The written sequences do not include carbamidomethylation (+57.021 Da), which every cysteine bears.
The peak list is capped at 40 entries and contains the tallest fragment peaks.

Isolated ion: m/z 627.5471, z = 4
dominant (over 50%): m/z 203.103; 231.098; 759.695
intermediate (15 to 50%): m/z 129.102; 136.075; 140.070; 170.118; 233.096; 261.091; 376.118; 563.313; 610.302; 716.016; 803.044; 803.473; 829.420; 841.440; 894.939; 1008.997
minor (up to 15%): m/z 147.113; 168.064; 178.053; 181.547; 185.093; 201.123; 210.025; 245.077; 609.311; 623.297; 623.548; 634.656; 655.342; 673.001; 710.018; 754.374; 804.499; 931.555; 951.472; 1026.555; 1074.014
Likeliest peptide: TEMEDLMSSKDDVGKSVHELEK
Confidence in the match: confident
Close rivals: none found
Precursor mass error: +1.0 ppm; Explained intensity: 70%; Bond coverage: 11 of 21; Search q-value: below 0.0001; Source protein: Myosin-9 (MYH9, P35579); Position in protein: 1504-1525; Order taken from the database: T1-E2, S8-D12, G14-K15, S16-V17, H18-E21
Labelled peaks:
y1: 147.113
y5: 655.342
y7: 841.440
y9: 1026.555
y10++: 563.313
y15++: 829.420
y16++: 894.939
y17++: 951.472
y17+++: 634.656
y18++: 1008.997
y18+++: 673.001
y19+++: 716.016
y20+++: 759.695
b2: 231.098
y1-H2O: 129.102
a2: 203.103
p-NH3++++: 623.297
int. EM-CO: 233.096
int. ED: 245.077
int. EM: 261.091
int. MED: 376.118
p-NH3++++ isotope: 623.548

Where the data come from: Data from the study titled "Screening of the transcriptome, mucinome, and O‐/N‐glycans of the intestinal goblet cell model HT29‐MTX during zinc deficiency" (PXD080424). The specimen is from Homo sapiens. The protease used was trypsin. The fragmentation method was HCD, and the measurements were made on Orbitrap Eclipse.